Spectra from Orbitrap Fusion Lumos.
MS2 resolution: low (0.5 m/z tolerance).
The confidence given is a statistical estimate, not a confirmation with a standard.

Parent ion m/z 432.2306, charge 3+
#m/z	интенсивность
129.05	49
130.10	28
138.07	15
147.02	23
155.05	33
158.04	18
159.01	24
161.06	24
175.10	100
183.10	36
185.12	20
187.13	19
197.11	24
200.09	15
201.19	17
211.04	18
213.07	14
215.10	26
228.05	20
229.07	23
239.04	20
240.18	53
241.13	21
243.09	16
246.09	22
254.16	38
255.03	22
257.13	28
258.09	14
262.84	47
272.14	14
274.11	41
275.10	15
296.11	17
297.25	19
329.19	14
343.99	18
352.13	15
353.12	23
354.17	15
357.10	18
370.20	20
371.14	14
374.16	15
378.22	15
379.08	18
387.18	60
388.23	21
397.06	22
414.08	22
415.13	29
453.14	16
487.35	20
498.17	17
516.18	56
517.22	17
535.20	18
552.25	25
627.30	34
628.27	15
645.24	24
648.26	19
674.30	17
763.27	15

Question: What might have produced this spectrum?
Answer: KQIT(ph)VEELVR
Confidence: 99%
Could also be: n/a

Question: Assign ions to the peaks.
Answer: y1 175.10; y3 387.18; y4 516.18; b2^2+ 129.05; y2 274.11; b2 257.13; y5 645.24; b3-NH3 353.12; a2 229.07; y3 isotope 388.23; b3 370.20; b2-H2O 239.04; y1-NH3 158.04; y4 isotope 517.22; b3-H2O 352.13

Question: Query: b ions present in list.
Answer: b2 and b3.

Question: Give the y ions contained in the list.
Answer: y1, y2, y3, y4 and y5.

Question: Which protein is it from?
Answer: Plectin (Plec, P30427), residues 4030 to 4039.

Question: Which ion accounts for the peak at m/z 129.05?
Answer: m/z 129.05 is labelled b2^2+, which refers to the first 2 residues (KQ), charge 2+.